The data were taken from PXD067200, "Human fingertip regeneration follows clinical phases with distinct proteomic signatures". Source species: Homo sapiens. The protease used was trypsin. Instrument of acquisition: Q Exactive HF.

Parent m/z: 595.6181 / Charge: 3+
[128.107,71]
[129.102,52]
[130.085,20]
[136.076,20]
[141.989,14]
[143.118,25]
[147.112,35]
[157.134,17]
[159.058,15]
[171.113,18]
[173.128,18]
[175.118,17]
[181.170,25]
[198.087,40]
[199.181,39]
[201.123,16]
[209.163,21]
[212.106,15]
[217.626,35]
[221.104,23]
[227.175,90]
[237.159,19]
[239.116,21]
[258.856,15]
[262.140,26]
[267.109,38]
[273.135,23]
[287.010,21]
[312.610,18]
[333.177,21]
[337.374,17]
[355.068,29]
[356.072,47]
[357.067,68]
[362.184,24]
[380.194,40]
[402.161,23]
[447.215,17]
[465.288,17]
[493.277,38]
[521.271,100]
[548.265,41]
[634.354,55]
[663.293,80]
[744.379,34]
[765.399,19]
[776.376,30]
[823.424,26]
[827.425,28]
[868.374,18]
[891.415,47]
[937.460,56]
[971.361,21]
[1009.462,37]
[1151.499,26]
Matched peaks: 147.112 is y1 +K, 262.140 is y2 +D, 333.177 is y3 +A, 447.215 is y4 +N, 548.265 is y5 +T, 663.293 is y6 +D, 776.376 is y7 +L, 891.415 is y8 +D, 1151.499 is y10 +ME, 521.271 is b4, 634.354 is b5 +I, 765.399 is b6 +M, 1009.462 is b8 +ED, 129.102 is y1-H2O, 130.085 is y1-NH3, 237.159 is b2-H2O, 227.175 is a2, 493.277 is a4, 362.184 is internal-IEH-H2O, 380.194 is internal-IEH, 402.161 is internal-DTNA
Leading candidate: [Acetyl]-VIEHIMEDLDTNADK
Conf.: fairly high, 85%
Modified residues: acetylation on the N-terminus
Theoretical neutral mass: 1783.8298 Da
Precursor mass error: +1.5 ppm
Share of listed intensity explained: 48%
Protein match: Protein S100-A9 (S100A9, P06702)
Location: 58-72
Taxon: Homo sapiens